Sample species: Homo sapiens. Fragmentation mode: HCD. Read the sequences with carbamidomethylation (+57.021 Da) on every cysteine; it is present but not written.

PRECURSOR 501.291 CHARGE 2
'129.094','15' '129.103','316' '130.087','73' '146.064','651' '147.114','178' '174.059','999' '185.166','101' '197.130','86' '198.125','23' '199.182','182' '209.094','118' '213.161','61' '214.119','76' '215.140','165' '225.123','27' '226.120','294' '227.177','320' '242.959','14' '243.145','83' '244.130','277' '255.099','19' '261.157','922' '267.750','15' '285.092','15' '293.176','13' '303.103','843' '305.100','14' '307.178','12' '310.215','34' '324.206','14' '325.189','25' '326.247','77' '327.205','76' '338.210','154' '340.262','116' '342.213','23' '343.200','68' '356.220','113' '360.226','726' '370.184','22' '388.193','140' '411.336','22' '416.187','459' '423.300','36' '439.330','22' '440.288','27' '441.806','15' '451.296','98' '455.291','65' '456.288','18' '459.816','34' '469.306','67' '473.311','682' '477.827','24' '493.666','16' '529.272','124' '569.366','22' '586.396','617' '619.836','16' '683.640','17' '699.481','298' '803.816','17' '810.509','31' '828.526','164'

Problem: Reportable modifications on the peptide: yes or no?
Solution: Yes, this peptide carries acetylation on the N-terminus.

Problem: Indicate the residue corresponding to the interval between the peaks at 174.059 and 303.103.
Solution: Subtraction gives 129.044, which matches the residue mass of glutamate (E) (129.043).

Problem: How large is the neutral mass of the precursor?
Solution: (m/z − 1.00728) × 2 = 1000.567 Da.

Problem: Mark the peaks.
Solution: y1 (147.11) | y2 (261.16) | y3 (360.23) | y4 (473.31) | y5 (586.40) | y6 (699.48) | y7 (828.53) | b1 (174.06) | b2 (303.10) | b3 (416.19) | b4 (529.27) | y1-H2O (129.10) | y1-NH3 (130.09) | y2-H2O (243.15) | y2-NH3 (244.13) | y3-H2O (342.21) | y3-NH3 (343.20) | y4-NH3 (456.29) | y5-NH3 (569.37) | y7-H2O (810.51) | b2-H2O (285.09) | a1 (146.06) | a3 (388.19) | internal-LV-CO (185.17) | internal-LL-CO (199.18) | internal-LV (213.16) | internal-VN (214.12) | internal-LL (227.18) | internal-LLV (326.25) | internal-LVN (327.21) | internal-ELL-H2O (338.21) | internal-LLL (340.26) | internal-ELL (356.22) | internal-LLLV (439.33) | internal-LLVN (440.29) | internal-ELLL (469.31)

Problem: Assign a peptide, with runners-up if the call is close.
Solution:
  (ac)-MELLLVNK	firm

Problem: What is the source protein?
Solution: G1/S-specific cyclin-D1 (CCND1, P24385), residues 140 to 147.